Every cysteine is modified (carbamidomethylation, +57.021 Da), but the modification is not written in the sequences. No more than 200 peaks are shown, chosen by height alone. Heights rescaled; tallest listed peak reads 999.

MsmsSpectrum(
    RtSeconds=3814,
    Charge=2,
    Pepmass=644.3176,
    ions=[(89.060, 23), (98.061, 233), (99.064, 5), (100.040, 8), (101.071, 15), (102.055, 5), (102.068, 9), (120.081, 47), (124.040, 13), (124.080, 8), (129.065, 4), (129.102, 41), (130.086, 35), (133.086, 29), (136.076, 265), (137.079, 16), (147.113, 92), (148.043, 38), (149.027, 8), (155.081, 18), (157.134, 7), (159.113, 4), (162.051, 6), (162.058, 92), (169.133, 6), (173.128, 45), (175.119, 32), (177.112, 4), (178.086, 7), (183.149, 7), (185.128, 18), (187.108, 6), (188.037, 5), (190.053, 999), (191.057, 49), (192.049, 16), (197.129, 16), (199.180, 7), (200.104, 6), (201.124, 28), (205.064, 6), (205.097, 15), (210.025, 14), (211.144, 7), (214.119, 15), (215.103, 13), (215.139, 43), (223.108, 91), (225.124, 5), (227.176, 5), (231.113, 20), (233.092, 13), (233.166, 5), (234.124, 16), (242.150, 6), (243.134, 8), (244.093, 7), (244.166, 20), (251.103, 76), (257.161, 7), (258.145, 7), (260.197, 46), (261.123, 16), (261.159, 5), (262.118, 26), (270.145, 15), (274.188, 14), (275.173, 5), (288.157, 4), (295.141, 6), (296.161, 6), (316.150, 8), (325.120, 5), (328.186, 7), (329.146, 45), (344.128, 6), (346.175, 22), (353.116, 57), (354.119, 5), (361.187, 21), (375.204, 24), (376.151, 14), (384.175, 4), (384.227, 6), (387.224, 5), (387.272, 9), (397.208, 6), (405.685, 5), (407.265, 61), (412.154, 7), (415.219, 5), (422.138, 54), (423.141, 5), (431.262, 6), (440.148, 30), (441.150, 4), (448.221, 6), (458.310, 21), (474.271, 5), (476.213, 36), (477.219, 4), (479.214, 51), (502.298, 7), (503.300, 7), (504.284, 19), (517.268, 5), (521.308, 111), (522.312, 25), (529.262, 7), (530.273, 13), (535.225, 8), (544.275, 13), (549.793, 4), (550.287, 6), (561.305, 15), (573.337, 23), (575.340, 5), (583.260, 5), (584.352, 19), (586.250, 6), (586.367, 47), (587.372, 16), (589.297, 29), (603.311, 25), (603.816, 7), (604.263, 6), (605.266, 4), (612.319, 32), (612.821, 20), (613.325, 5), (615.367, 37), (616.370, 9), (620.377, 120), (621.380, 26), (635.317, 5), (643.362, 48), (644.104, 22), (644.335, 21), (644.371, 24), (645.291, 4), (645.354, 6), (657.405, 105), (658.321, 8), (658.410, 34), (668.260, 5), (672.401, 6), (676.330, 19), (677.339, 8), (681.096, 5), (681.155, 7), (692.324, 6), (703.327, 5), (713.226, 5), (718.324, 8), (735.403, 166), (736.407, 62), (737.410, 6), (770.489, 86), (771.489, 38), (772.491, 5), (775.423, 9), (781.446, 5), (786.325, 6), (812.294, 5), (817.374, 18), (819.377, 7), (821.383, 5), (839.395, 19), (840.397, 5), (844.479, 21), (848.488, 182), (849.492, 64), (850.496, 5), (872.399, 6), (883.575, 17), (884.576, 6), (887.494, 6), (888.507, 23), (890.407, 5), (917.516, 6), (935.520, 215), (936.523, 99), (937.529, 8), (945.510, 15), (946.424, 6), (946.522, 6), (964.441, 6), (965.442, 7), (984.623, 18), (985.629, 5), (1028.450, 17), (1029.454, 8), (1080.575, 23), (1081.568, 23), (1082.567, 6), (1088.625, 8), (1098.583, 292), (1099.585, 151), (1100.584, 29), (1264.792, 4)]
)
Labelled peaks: 120.08 imm F, 129.10 y1-18, 130.09 y1-17, 136.08 imm Y, 137.08 imm Y iso1, 147.11 y1, 162.06 a1, 173.13 int. SL-28, 187.11 int. DV-28, 190.05 b1, 191.06 b1 iso1, 201.12 int. SL, 214.12 int. VN, 215.10 int. DV, 223.11 int. YS-28, 233.09 int. YS-18, 233.17 int. FL-28, 234.12 int. NF-28, 251.10 int. YS, 260.20 y2, 261.16 int. FL, 262.12 int. NF, 316.15 int. SLD, 325.12 a2, 328.19 int. LDV, 329.15 int. DVN, 353.12 b2, 354.12 b2 iso1, 361.19 int. VNF, 375.20 int. NFL, 376.15 b3-64, 407.27 y3, 412.15 a3, 415.22 int. SLDV, 422.14 b3-18, 423.14 b3-18 iso1, 440.15 b3, 441.15 b3 iso1, 474.27 int. VNFL, 476.21 int. DVNF, 477.22 int. DVNF iso1, 479.21 int. YSLD, 503.30 y4-18, 504.28 y4-17, 521.31 y4, 522.31 y4 iso1, 535.23 b4-18, 549.79 y9^2, 604.26 b5-64, 605.27 b5-64 iso1, 612.32 p-64^2, 612.82 p-64^2 iso1, 613.33 p-64^2 iso2, 620.38 y5, 621.38 y5 iso1, 635.32 p-18^2, 668.26 b5, 703.33 b6-64, 735.40 y6, 736.41 y6 iso1, 737.41 y6 iso2, 817.37 b7-64, 848.49 y7, 849.49 y7 iso1, 850.50 y7 iso2, 917.52 y8-18, 935.52 y8, 936.52 y8 iso1, 937.53 y8 iso2, 964.44 b8-64, 965.44 b8-64 iso1, 1080.58 y9-18, 1098.58 y9, 1099.59 y9 iso1, 1100.58 y9 iso2
Best hit: [Acetyl]-M[Oxidation]YSLDVNFLK (near certain)
Precursor mass error: -0.8 ppm
Matched intensity: 69%
Bonds covered: 9 of 9
Observed mass: 1286.621 Da
Order not shown by the fragments: none

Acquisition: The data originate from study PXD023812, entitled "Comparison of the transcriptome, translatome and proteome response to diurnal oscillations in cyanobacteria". Origin (species): Synechocystis sp. PCC 6803 substr. GT-I. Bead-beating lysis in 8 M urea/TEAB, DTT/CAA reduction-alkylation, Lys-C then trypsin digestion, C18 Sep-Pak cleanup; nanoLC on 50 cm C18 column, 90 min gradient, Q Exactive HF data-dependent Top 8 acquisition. Digestion: trypsin. Spectra from Q Exactive HF, fragmentation method HCD.